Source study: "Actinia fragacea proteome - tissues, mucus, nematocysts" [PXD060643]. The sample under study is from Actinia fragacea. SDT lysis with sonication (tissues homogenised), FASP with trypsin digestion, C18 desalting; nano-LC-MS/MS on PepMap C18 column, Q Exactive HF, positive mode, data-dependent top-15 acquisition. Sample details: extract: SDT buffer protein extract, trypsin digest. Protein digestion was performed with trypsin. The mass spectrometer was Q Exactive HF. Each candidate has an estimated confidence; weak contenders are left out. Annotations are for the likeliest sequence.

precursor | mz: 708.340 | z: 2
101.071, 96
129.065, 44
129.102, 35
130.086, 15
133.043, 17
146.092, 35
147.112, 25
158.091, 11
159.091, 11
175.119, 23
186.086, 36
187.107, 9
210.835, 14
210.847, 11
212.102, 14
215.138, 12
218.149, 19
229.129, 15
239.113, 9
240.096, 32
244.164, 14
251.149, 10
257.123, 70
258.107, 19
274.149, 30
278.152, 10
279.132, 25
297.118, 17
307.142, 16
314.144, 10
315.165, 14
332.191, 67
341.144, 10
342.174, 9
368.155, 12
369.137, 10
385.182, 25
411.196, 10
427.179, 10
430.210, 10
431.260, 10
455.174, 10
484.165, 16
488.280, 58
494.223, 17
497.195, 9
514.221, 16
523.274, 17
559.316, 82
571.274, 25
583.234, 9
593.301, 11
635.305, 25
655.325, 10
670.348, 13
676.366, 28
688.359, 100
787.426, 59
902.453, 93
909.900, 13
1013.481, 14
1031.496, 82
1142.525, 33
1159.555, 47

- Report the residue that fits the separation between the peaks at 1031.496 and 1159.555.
  Observed difference: 128.059. Matching residue: glutamine (Q). Residue mass: 128.059.

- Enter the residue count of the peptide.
  Number of residues: 14.

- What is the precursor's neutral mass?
  1414.665 Da; that is (m/z − 1.00728) times 2.

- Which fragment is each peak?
  101.071 → a(2)
129.065 → b(2)
129.102 → y(1)-H2O
130.086 → y(1)-NH3
147.112 → y(1)
158.091 → int(GQ-CO)
186.086 → int(GQ)
218.149 → y(2)
229.129 → a(3)
239.113 → b(3)-H2O
240.096 → b(3)-NH3
257.123 → b(3)
258.107 → int(QE)
314.144 → int(GQQ)
315.165 → y(3)-NH3
332.191 → y(3)
342.174 → int(AGVN)
368.155 → b(4)-NH3
385.182 → b(4)
431.260 → y(4)
488.280 → y(5)
497.195 → b(5)-NH3
514.221 → b(5)
559.316 → y(6)
571.274 → y(11)-H2O++
635.305 → y(12)-H2O++
670.348 → y(7)-H2O
688.359 → y(7)
787.426 → y(8)
902.453 → y(9)
1013.481 → y(10)-H2O
1031.496 → y(10)
1142.525 → y(11)-NH3
1159.555 → y(11)

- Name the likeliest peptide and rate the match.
  #1 AGQQEDVEAGVNAK (prob. 99%)

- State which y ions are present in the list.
  y1, y2, y3, y4, y5, y6, y7, y8, y9, y10 and y11.

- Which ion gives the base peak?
  The signal at m/z 688.359 is annotated y(7): the last 7 residues (EAGVNAK), charge 1+.

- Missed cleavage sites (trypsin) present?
  Zero.

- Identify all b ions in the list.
  b2, b3, b4 and b5.